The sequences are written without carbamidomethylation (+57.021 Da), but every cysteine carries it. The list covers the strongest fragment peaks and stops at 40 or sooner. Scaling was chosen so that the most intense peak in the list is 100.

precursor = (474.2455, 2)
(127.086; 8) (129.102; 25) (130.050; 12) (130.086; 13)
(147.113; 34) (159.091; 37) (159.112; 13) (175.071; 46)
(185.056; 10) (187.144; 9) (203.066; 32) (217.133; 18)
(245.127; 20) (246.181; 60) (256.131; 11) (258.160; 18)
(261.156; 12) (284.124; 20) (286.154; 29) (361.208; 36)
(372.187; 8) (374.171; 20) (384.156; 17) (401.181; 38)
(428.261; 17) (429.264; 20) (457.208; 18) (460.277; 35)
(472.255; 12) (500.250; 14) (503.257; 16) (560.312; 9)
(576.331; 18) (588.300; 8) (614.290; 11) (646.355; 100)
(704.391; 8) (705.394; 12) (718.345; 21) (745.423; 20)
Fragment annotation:
147.11  y1
246.18  y2
361.21  y3
460.28  y4
646.36  y5
745.42  y6
203.07  b2
129.10  y1-H2O
130.09  y1-NH3
185.06  b2-H2O
284.12  b3-H2O
175.07  a2
258.16  internal VW-CO
286.15  internal VW
401.18  internal WVD
472.26  internal SVWV
500.25  internal VWVD
159.09  imm W
Best hit: DSVWVDVK
Match confidence: almost certain
Mods: none | Theoretical neutral mass: 946.4760 Da | Precursor error: +0.5 ppm | Matched intensity: 65% | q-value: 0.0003 | Neutral mass: 946.476 Da | Peptide ends: one end was not made by the enzyme

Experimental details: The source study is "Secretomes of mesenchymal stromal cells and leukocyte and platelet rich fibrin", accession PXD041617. Organism of origin: Homo sapiens. Sample conditions: material: L-PRF conditioned medium; extract: conditioned medium, 3 kDa ultrafiltration. The protease here was trypsin. How were the spectra acquired? On LTQ Orbitrap Elite, using HCD.